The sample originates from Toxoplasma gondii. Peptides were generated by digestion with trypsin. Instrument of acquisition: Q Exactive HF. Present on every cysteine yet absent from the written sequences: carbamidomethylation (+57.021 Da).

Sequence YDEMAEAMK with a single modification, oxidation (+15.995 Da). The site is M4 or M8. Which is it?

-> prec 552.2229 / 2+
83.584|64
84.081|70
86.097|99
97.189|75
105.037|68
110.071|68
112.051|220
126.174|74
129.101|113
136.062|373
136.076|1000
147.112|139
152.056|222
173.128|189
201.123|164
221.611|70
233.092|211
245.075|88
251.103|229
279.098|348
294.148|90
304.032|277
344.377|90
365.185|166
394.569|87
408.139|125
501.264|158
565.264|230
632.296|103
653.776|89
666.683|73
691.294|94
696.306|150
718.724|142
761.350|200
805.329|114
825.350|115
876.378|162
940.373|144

y2 at 294.148, y3 at 365.185 and y5 at 565.264 can be explained by M8 but not by M4. M8 is the site: YDEMAEAM(+15.99)K.

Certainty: near certain
Peak identities: {"84.08": "imm(K-NH3)", "129.10": "y1-H2O", "136.08": "imm(Y)", "147.11": "y1", "245.08": "int. DE", "251.10": "a2", "279.10": "b2", "294.15": "y2", "365.19": "y3", "408.14": "b3", "501.26": "y5-CH4SO", "565.26": "y5", "696.31": "y6", "761.35": "y7-CH4SO", "825.35": "y7", "876.38": "y8-CH4SO", "940.37": "y8"}